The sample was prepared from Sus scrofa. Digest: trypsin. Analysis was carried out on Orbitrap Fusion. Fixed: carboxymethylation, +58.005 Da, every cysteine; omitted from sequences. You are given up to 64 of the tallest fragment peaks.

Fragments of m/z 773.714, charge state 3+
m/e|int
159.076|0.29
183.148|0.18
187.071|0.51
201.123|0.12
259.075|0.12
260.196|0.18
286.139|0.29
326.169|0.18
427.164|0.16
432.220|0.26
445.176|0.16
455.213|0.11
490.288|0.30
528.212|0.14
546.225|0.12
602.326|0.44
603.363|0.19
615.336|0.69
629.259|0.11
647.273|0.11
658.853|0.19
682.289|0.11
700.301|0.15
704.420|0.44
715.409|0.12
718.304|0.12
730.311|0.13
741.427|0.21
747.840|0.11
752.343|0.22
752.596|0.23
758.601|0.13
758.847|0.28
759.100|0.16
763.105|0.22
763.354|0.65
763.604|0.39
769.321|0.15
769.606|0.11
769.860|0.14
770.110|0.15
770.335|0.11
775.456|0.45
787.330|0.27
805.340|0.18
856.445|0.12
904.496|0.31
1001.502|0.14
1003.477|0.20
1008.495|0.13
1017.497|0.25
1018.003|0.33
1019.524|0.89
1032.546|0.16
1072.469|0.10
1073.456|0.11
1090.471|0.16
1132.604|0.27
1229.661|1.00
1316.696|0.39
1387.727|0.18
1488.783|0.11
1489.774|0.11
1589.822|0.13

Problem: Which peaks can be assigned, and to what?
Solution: y2 at 260.196, y4 at 490.288, y5 at 603.363, y6 at 704.420, y7 at 775.456, y8 at 904.496, y9 at 1019.524, y10 at 1132.604, y11 at 1229.661, y11²⁺ at 615.336, y12 at 1316.696, y12²⁺ at 658.853, y13 at 1387.727, y14 at 1488.783, y15 at 1589.822, y19²⁺ at 1017.497, b2 at 187.071, b3 at 286.139, b7 at 730.311, b11 at 1090.471, y9-H2O at 1001.502, y19-H2O²⁺ at 1008.495, b11-H2O at 1072.469, a2 at 159.076, internal-VT at 201.123, internal-PC at 259.075, internal-EVP at 326.169, internal-VPCS at 445.176, internal-PLDE at 455.213, internal-PCSVT at 546.225, internal-PCSVTT at 647.273, y19²⁺ M+1 at 1018.003, y14 M+1 at 1489.774

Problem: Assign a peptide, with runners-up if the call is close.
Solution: GEVPCSVTTASPLDEATLTELK
Posterior probability: 99%

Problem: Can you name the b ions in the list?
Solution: b2, b3, b7 and b11.